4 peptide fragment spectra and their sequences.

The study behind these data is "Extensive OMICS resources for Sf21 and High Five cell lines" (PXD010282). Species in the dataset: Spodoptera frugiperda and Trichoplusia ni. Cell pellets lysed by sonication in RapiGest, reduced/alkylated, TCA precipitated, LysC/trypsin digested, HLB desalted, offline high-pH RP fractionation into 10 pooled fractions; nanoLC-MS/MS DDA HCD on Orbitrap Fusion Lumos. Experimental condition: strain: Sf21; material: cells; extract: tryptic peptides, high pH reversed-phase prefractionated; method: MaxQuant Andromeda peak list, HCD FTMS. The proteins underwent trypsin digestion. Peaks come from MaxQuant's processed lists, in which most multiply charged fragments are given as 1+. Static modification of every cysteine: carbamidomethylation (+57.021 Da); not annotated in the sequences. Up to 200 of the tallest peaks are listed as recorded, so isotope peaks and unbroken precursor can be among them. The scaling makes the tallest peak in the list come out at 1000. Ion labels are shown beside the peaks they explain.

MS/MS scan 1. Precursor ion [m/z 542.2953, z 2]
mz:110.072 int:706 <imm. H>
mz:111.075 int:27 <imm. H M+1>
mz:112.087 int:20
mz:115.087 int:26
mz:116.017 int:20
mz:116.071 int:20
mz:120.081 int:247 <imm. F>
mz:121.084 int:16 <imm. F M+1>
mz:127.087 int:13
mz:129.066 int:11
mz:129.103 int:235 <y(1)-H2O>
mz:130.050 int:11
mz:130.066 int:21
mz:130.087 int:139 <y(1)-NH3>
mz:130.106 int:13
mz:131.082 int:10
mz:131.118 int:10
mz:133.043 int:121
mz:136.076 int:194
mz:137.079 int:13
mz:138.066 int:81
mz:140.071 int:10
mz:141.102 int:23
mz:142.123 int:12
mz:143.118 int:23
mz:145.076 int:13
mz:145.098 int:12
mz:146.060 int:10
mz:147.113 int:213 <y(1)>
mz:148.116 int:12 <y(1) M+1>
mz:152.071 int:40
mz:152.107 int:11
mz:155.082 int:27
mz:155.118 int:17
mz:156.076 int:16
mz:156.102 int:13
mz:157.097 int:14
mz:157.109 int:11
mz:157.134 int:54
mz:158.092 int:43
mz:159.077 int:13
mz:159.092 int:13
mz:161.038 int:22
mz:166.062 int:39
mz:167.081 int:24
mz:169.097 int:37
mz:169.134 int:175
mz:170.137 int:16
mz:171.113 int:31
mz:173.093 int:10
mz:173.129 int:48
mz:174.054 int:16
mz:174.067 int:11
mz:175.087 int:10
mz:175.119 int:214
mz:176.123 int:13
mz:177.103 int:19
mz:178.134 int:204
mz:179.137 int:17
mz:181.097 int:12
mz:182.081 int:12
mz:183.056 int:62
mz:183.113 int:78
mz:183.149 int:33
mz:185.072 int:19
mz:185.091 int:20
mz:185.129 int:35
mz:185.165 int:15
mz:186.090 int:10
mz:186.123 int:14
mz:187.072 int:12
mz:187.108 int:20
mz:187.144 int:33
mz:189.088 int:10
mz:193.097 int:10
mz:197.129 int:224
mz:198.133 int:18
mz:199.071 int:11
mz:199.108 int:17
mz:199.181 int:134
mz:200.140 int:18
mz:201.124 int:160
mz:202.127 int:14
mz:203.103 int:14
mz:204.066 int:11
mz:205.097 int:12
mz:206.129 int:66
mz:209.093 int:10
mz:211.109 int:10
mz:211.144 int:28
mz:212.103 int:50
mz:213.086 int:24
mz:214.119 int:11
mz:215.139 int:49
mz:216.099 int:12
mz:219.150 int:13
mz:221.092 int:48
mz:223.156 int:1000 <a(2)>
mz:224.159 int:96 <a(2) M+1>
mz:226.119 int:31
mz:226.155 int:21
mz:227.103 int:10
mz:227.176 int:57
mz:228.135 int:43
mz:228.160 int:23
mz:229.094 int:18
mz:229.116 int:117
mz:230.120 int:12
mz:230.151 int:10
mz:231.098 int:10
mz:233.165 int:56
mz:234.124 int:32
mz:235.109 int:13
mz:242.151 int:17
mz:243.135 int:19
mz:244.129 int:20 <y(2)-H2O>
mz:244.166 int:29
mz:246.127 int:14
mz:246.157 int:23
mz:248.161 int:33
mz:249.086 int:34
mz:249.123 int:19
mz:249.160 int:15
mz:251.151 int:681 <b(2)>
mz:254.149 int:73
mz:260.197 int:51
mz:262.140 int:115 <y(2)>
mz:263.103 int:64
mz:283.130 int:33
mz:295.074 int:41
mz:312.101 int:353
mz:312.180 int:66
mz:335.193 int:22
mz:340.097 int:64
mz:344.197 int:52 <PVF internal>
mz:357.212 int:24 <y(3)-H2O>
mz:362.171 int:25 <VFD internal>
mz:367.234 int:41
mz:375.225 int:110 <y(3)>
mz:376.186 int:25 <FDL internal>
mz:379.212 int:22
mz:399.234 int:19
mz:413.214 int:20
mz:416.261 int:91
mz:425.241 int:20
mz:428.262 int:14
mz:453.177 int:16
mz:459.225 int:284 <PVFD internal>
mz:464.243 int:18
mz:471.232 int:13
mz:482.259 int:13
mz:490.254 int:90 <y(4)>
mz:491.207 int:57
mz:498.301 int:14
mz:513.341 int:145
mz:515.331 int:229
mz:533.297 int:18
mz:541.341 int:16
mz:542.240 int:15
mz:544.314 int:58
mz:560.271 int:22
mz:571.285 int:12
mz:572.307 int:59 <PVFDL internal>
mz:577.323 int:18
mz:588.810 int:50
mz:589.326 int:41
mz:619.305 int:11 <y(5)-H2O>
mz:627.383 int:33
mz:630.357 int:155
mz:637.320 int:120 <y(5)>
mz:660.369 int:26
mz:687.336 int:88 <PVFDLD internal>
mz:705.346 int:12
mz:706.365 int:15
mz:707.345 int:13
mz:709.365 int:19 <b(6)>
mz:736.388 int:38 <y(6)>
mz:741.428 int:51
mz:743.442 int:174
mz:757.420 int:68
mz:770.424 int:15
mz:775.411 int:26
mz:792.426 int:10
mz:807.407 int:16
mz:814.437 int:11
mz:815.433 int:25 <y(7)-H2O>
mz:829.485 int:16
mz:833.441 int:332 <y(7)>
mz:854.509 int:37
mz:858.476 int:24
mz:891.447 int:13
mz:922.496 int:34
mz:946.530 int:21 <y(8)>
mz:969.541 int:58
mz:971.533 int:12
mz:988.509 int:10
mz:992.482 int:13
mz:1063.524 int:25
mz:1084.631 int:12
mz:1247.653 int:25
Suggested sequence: HLPVFDLDK
Assignment confidence: secure
PTMs: none
Precursor mass error: +0.0 ppm
Order taken from the database: none

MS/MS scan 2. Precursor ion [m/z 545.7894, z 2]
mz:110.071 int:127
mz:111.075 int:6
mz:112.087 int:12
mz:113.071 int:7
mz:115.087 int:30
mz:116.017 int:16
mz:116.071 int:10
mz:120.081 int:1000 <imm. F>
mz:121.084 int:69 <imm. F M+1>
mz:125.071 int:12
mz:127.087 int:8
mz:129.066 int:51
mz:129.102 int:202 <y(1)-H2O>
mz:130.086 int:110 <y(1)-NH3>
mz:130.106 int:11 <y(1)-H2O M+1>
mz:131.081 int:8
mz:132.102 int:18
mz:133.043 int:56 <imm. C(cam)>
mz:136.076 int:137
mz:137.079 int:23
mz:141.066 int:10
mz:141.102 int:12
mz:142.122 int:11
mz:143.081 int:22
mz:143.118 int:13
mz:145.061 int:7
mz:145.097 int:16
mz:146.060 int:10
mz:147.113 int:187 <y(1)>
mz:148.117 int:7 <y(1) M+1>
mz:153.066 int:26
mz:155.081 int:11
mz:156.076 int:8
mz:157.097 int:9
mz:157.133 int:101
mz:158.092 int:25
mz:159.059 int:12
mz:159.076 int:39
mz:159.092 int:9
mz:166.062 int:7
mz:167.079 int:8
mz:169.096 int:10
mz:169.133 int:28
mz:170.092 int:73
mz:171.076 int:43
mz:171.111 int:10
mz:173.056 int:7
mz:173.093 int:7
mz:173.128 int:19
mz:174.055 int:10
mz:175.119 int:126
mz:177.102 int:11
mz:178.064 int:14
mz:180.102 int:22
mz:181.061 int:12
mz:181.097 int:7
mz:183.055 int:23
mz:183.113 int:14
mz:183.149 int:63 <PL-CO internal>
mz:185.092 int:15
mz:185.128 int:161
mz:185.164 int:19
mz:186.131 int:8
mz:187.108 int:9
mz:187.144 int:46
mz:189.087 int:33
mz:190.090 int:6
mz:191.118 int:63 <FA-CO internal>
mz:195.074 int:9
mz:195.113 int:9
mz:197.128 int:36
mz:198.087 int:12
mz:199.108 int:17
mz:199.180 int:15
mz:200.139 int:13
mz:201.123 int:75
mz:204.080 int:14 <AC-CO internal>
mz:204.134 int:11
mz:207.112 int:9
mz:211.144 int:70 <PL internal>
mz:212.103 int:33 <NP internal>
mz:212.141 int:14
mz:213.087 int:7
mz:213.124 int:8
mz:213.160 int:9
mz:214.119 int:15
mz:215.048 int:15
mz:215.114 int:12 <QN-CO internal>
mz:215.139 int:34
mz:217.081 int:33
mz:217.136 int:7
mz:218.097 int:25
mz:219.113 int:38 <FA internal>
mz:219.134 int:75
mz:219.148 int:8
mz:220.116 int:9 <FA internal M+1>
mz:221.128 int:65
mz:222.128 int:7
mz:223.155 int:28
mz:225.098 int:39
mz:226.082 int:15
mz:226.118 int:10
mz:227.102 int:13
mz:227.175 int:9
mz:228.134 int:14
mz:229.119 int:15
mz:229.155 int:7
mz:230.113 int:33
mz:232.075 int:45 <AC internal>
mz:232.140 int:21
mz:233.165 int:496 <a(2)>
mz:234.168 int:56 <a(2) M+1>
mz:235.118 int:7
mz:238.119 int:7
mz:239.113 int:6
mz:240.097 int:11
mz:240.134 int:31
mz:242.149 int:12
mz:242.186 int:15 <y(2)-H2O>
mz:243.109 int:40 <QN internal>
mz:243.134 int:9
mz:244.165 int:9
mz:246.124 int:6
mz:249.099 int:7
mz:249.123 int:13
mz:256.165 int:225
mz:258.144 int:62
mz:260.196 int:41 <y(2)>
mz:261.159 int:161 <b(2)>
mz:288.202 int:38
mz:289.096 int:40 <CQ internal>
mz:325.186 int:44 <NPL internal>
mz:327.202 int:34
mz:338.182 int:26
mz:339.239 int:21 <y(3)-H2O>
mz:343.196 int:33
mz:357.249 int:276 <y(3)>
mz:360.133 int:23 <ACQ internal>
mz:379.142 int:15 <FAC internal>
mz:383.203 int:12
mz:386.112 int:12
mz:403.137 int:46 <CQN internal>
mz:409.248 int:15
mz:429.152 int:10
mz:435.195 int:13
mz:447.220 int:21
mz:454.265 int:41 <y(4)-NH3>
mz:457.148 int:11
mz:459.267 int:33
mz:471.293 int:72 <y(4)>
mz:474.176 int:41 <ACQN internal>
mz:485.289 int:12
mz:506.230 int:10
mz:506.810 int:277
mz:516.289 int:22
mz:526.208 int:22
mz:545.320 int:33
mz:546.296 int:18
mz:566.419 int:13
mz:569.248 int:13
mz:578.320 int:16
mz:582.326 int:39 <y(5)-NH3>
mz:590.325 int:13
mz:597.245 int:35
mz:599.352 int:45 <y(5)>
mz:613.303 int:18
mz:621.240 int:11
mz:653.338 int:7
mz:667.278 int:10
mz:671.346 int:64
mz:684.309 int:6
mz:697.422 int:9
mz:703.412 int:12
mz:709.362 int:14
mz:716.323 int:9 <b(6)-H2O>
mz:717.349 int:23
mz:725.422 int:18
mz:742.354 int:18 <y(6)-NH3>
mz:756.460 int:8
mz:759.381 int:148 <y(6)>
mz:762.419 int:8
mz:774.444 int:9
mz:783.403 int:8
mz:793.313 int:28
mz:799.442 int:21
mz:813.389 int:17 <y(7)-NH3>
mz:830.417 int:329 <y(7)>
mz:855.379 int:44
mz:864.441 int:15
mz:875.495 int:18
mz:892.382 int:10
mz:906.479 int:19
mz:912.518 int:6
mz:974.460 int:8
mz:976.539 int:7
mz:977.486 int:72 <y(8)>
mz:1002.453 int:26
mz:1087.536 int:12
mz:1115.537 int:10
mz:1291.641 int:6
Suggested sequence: LFACQNPLK
Assignment confidence: secure
PTMs: only the fixed ones
Precursor mass error: +0.1 ppm
Order taken from the database: none

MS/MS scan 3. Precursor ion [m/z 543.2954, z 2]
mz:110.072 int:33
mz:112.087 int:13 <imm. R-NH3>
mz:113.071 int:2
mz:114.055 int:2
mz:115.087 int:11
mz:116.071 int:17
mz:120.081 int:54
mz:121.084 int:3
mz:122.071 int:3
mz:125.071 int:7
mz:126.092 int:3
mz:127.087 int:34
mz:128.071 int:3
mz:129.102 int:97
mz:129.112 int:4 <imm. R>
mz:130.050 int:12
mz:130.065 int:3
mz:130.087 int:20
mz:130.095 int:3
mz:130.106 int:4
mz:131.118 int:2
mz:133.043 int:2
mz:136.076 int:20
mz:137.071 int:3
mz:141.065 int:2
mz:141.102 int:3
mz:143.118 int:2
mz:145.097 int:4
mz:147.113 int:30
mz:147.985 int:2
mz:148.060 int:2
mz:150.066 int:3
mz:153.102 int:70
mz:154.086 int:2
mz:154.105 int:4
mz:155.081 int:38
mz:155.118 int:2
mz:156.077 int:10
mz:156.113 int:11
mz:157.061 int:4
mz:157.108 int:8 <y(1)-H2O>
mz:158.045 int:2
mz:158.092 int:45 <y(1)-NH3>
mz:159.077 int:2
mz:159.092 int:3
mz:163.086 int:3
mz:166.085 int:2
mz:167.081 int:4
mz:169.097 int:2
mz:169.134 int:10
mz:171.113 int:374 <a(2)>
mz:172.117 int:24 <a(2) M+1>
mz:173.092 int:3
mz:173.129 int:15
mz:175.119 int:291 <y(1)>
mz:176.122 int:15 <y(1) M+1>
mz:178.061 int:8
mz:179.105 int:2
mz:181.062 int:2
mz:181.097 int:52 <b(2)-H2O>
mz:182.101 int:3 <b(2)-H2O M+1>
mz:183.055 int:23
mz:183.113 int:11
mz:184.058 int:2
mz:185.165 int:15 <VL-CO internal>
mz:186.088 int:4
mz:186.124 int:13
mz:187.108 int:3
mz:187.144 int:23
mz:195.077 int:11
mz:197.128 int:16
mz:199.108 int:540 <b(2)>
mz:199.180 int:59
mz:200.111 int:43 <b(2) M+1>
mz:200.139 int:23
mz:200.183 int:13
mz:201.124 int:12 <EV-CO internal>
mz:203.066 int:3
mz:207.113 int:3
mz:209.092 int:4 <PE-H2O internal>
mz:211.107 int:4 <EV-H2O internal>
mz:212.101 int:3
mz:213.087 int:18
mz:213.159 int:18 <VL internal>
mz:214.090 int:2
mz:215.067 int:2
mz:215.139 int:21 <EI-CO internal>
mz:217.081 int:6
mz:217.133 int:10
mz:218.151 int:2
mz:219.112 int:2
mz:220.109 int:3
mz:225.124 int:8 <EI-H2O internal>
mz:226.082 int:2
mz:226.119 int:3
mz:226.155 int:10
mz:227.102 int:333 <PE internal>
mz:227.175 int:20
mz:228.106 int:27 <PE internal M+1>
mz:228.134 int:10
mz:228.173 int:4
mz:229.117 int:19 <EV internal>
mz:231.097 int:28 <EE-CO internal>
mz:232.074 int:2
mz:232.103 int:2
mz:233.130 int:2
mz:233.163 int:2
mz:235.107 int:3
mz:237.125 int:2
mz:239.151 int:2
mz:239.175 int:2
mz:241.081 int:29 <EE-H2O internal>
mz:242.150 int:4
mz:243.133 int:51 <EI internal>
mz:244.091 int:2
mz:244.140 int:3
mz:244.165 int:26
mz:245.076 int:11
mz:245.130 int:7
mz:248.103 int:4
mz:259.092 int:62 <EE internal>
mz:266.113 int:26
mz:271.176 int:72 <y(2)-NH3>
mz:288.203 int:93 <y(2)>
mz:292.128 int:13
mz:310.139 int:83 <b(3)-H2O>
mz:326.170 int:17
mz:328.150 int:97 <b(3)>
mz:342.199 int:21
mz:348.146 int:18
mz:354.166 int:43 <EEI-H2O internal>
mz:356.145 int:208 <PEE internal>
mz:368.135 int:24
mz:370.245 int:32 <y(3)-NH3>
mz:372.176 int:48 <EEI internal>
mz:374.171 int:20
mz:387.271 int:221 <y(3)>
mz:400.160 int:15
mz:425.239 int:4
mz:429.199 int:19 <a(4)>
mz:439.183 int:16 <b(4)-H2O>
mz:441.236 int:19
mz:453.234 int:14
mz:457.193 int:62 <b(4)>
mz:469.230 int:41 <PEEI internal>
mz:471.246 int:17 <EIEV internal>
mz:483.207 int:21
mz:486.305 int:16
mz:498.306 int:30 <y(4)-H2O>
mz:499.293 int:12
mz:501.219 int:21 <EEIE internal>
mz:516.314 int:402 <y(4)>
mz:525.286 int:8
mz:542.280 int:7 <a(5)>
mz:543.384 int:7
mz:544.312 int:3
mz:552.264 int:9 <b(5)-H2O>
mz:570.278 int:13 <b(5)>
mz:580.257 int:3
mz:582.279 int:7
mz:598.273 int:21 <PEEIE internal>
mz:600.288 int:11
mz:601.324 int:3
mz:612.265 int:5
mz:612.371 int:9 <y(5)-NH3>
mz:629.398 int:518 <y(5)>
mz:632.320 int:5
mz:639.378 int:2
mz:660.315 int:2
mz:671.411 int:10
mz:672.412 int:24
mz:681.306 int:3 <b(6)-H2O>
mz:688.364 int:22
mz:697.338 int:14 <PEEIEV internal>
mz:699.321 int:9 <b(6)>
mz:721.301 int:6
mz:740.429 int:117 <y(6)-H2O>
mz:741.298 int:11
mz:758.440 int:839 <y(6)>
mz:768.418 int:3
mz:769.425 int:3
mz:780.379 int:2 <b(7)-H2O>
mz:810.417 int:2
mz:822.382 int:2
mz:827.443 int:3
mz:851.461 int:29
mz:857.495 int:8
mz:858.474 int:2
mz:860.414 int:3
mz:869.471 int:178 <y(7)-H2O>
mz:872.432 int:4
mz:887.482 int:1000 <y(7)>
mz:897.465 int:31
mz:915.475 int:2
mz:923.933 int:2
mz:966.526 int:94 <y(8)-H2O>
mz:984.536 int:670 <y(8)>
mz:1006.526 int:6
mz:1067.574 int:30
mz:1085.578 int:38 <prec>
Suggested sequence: TPEEIEVLR
Assignment confidence: secure
PTMs: none
Precursor mass error: -0.2 ppm
Order taken from the database: none

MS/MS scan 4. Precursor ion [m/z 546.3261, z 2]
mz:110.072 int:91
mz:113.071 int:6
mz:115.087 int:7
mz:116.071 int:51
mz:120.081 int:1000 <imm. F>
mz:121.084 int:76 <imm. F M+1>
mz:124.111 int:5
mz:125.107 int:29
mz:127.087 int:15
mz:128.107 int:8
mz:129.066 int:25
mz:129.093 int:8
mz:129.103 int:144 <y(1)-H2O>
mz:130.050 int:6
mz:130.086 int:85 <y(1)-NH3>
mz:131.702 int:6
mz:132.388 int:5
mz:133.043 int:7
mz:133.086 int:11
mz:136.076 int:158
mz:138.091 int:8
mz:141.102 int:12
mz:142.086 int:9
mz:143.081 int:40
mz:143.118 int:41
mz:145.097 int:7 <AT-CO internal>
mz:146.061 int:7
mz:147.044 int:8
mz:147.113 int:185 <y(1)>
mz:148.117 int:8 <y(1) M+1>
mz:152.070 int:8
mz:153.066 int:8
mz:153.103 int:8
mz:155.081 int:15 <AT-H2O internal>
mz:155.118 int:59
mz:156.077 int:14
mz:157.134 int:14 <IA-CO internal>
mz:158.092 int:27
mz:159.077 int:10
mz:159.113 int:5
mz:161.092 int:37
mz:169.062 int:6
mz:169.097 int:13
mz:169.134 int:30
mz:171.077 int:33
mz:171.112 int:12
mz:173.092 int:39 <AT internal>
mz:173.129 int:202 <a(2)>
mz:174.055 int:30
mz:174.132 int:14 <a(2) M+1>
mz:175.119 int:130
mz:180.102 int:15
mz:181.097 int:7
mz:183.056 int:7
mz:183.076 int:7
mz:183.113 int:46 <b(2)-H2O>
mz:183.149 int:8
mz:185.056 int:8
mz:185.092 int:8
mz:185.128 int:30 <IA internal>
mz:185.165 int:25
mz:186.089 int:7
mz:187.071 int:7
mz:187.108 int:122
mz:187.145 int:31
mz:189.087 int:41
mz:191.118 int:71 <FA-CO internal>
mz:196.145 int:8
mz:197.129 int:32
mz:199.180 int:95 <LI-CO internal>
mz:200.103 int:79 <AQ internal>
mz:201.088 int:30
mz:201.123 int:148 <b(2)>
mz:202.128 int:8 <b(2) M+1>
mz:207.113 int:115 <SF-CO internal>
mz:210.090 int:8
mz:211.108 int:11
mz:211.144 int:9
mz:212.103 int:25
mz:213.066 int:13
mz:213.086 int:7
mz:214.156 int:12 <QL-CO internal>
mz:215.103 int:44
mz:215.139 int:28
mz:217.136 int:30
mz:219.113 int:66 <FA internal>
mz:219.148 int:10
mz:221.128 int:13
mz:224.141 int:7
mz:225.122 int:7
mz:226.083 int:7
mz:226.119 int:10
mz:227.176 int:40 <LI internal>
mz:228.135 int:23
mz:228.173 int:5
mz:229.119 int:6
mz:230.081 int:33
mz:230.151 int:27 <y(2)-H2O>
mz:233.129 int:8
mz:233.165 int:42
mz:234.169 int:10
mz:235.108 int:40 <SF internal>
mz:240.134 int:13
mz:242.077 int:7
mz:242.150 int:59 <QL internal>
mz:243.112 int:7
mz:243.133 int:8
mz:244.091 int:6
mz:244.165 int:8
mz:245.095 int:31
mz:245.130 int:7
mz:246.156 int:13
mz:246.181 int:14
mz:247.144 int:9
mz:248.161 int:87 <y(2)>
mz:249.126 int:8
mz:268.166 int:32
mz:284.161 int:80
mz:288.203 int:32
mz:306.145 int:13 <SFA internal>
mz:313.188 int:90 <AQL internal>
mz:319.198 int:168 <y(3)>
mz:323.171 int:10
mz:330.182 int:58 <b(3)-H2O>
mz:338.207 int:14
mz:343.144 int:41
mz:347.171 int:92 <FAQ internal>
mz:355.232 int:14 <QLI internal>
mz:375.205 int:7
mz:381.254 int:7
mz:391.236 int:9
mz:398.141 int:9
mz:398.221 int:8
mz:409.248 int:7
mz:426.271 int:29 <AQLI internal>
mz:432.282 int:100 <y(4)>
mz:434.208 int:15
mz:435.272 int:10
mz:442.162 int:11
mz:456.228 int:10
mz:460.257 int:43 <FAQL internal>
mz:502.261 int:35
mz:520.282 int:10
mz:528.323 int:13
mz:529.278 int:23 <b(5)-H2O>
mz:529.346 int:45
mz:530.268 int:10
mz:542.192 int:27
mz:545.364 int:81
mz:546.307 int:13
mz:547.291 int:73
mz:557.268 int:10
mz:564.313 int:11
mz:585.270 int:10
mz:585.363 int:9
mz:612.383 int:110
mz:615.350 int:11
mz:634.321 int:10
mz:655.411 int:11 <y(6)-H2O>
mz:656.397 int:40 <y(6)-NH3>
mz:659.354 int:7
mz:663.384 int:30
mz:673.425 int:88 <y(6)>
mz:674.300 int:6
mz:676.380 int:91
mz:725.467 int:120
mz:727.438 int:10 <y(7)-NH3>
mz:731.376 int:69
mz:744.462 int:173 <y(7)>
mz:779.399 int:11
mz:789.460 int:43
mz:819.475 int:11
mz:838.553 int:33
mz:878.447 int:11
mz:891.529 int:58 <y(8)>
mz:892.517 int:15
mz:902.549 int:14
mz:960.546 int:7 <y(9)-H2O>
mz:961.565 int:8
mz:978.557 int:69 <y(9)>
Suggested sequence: LSFAQLIATK
Assignment confidence: secure
PTMs: none
Precursor mass error: -0.9 ppm
Order taken from the database: Q5-L6